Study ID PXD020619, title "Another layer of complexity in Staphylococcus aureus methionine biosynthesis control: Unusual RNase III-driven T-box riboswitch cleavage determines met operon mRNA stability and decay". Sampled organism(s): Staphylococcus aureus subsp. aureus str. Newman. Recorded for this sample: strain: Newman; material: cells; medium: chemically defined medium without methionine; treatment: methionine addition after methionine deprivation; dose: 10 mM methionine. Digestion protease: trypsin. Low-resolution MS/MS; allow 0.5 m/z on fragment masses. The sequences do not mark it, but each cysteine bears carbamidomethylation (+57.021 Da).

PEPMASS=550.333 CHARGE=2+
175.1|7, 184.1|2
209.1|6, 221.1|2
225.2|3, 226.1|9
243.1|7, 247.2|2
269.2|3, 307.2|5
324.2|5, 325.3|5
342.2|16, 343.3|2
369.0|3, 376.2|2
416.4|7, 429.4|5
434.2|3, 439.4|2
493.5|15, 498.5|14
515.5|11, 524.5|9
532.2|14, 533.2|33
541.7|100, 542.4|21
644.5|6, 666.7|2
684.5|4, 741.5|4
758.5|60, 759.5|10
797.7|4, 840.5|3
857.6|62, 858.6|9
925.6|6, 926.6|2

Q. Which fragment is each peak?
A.
m/z 541.7: p-H2O++
m/z 857.6: y7+
m/z 758.5: y6+
m/z 342.2: b3+
m/z 493.5: y8++
m/z 498.5: y4-NH3+
m/z 515.5: y4+
m/z 759.5: y6+ isotope
m/z 858.6: y7+ isotope
m/z 226.1: b2-NH3+
m/z 243.1: b2+
m/z 416.4: y3+
m/z 175.1: y1+
m/z 925.6: b8+
m/z 644.5: y5+
m/z 324.2: b3-H2O+
m/z 429.4: y7++
m/z 797.7: b7+
m/z 741.5: y6-NH3+
m/z 684.5: b6+
m/z 225.2: b2-H2O+
m/z 840.5: y7-NH3+
m/z 439.4: b4-NH3+
m/z 926.6: b8+ isotope

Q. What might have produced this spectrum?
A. NKVNEVIKR - 0.99

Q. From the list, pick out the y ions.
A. y1, y3, y4, y5, y6, y7 and y8.

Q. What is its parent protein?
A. Catabolite control protein A (ccpA, P67655), residues 35 to 43.

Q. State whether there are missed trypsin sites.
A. Number missed: 2, directly after K2 and K8.

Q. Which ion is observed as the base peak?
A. m/z: 541.7 | Ion: p-H2O++ | Description: the whole peptide after loss of water